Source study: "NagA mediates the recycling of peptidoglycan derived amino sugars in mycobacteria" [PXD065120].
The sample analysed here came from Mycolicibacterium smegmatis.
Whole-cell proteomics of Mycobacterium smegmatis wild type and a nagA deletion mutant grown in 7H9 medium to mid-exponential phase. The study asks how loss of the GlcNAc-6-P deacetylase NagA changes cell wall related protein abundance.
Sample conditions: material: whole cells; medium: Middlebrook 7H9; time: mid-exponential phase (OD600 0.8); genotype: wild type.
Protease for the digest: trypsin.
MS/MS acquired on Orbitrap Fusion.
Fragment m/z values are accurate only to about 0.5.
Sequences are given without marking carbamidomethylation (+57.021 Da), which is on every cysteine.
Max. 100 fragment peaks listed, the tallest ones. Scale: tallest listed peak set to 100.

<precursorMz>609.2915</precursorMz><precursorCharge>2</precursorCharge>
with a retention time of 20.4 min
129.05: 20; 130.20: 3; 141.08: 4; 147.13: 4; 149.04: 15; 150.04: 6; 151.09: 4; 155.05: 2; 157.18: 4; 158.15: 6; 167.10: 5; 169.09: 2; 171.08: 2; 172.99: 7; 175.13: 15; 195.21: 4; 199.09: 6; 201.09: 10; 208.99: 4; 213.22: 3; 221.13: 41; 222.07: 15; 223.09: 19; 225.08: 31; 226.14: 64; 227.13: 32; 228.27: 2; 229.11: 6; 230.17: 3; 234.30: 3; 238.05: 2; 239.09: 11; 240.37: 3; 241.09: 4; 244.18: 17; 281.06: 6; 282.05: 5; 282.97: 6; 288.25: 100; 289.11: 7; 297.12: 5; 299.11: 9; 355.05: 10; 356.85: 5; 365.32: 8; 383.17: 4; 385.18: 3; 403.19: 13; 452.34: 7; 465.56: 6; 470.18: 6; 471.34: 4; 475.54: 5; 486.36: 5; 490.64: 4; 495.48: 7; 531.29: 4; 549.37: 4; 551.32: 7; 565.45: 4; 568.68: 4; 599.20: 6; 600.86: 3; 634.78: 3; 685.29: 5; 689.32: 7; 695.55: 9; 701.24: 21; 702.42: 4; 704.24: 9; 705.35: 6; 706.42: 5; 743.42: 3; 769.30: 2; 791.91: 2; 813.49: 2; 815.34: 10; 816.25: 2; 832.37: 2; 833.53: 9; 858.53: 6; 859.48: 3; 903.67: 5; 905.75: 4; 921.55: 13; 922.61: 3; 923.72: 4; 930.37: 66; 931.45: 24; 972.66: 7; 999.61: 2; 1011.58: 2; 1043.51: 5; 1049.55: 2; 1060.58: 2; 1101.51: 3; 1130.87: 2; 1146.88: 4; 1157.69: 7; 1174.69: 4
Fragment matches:
y1 +R: 175.13
y2 +L: 288.25
y3 +D: 403.19
y6 +GED: 704.24
y7 +E: 833.53
b2 +VE: 229.11
b7: 815.34
b8 +D: 930.37
b9 +L: 1043.51
y1-H2O: 157.18
y1-NH3: 158.15
y9-NH3: 1101.51
a2: 201.09
b8 isotope: 931.45
Top candidate: VEREGEDDLR
ID confidence: 99%
Other possibilities: none in contention
Formula: C48H80N16O21
Mass error: +0.0 ppm
Share of listed intensity explained: 31%
Bonds covered: 6 of 9
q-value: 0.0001
Protein: ATP synthase epsilon chain (atpC, A0R1Z9)
Species: Mycolicibacterium smegmatis
Observed mass: 1216.568 Da
Residues the ladder does not order: V1-E2, G5-D7